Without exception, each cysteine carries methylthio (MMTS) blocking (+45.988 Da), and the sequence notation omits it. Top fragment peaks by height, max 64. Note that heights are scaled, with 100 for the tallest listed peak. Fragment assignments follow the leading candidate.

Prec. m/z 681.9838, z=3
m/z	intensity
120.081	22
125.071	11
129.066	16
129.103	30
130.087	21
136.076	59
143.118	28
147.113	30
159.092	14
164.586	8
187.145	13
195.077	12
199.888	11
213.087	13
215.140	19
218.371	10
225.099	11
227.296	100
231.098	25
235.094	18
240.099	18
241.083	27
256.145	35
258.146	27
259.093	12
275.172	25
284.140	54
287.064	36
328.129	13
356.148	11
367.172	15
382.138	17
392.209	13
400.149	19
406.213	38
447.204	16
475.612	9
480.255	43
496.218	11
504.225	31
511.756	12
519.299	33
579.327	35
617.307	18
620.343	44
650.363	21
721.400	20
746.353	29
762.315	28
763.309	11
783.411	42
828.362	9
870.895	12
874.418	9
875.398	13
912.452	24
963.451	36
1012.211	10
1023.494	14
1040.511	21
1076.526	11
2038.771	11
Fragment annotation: 147.113 [y1] | 275.172 [y2] | 406.213 [y3] | 519.299 [y4] | 620.343 [y5] | 783.411 [y6] | 392.209 [y6++] | 912.452 [y7] | 1040.511 [y8] | 259.093 [b2] | 356.148 [b3] | 762.315 [b6] | 875.398 [b7] | 129.103 [y1-H2O] | 130.087 [y1-NH3] | 258.146 [y2-NH3] | 1023.494 [y8-NH3] | 511.756 [y8-H2O++] | 241.083 [b2-H2O] | 231.098 [a2] | 447.204 [internal PWY] | 504.225 [internal PWYG] | 617.307 [internal PWYGI] | 746.353 [internal PWYGIE] | 136.076 [imm(Y)] | 159.092 [imm(W)]
Top candidate: EEPWYGIEQEYTLMQK [firm]
Modifications: none
Mass error: +0.0 ppm
Intensity explained: 47%
Taxon: Arabidopsis thaliana
Stretches of unproven order: W4-G6

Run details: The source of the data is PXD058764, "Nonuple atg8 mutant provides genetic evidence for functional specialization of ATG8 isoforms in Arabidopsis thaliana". The sample is from Arabidopsis thaliana. Experimental condition: strain: Col-0; material: seedlings, 7-day-old; extract: streptavidin pull-down of biotinylated proteins, on-bead trypsin digest. Protease for the digest: trypsin. Instrument: Orbitrap Exploris 480; fragmentation: HCD.